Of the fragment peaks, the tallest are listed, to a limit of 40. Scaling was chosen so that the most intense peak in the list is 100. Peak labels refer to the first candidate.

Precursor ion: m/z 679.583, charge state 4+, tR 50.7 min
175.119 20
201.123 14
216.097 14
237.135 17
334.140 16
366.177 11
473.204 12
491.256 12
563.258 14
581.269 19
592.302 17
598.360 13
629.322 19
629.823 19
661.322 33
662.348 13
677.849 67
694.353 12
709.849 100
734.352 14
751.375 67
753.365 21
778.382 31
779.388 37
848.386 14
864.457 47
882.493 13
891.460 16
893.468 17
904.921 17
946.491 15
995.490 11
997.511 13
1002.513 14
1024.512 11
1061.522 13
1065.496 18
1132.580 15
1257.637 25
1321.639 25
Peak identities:
175.119 → y1 +R
946.491 → y7
1061.522 → y8 +D
1321.639 → y10 +PY
661.322 → y10^2+
709.849 → y11^2+ +P
753.365 → y12^2+ +S
864.457 → b8
995.490 → b9 +M
882.493 → y7-64
1257.637 → y10-64
629.322 → y10-64^2+
677.849 → y11-64^2+
473.204 → internal PPYD
629.823 → y10-64^2+ isotope
Peptide call: LHENTIGVMTNSPPYDFHM[+15.9949]LNLR, 90%
PTMs: oxidation on M19
Chemical formula: C119H183N33O36S2
Theoretical neutral mass: 2714.2945 Da
Explained intensity: 49%
Backbone bonds with an ion: 8 of 22
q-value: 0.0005
Stretches of unproven order: L1-V8, T10-N11, P14-Y15, F17-L22

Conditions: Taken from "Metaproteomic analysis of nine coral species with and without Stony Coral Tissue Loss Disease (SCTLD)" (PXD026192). Experimental condition: organism: Meandrina meandrites; material: coral nubbin (tissue with skeleton). Enzyme: trypsin. Spectra from Orbitrap Fusion Lumos.